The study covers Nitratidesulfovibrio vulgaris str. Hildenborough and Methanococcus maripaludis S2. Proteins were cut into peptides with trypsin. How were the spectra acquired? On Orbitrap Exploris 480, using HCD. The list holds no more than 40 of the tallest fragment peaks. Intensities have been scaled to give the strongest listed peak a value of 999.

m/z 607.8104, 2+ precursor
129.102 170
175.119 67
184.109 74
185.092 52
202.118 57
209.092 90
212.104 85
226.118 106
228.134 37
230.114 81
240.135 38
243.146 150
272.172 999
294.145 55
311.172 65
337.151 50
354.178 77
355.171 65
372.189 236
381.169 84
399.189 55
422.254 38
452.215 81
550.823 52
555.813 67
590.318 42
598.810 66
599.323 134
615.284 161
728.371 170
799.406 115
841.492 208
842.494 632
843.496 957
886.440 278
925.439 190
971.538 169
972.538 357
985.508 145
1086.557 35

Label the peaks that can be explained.
175.119: y1; 202.118: a2; 212.104: b2-18; 230.114: b2; 272.172: y2; 311.172: b3-18; 399.189: b4-17; 598.810: precursor-18(2+); 615.284: y5; 728.371: y6; 799.406: y7; 886.440: y8; 925.439: b9-18; 985.508: y9; 1086.557: y10

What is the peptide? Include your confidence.
QTVSALNNDPR
Certainty: 99%
Alternatives: none

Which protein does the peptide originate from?
Phosphomethylpyrimidine synthase (thiC, P61428, Methanococcus maripaludis), residues 168 to 178.

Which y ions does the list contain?
y1, y2, y5, y6, y7, y8, y9 and y10.

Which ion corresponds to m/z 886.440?
m/z 886.440: y8, the last 8 residues (SALNNDPR), charge 1+.

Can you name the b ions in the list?
b2.